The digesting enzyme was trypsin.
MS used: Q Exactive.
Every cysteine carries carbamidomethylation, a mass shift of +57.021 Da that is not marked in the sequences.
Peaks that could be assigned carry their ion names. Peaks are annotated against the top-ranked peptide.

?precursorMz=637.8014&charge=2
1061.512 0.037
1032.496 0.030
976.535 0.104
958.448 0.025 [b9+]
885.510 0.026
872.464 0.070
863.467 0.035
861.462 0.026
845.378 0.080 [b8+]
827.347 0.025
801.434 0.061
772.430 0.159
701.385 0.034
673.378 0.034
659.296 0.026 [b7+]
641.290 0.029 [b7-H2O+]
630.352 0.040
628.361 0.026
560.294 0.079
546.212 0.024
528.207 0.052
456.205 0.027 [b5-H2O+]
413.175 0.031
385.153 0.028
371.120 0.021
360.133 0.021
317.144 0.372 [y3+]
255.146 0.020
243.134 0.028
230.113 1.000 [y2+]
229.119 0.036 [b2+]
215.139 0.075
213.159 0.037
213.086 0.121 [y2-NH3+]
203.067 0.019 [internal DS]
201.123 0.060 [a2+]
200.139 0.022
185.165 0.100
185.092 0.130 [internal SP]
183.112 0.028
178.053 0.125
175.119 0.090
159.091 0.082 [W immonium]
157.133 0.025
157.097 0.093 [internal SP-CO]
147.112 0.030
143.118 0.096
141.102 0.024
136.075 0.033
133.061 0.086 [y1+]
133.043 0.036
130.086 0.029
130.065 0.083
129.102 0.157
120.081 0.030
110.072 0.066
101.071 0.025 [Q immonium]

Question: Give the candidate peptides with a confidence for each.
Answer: IDSGTGQWISPN
Confidence in the match: strong, 90%

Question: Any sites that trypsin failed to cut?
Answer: Zero missed sites.

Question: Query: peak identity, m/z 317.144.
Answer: The m/z 317.144 peak is y3+, meaning the last 3 residues (SPN), charge 1+.

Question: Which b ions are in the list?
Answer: b2, b7, b8 and b9.

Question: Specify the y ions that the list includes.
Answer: y1, y2 and y3.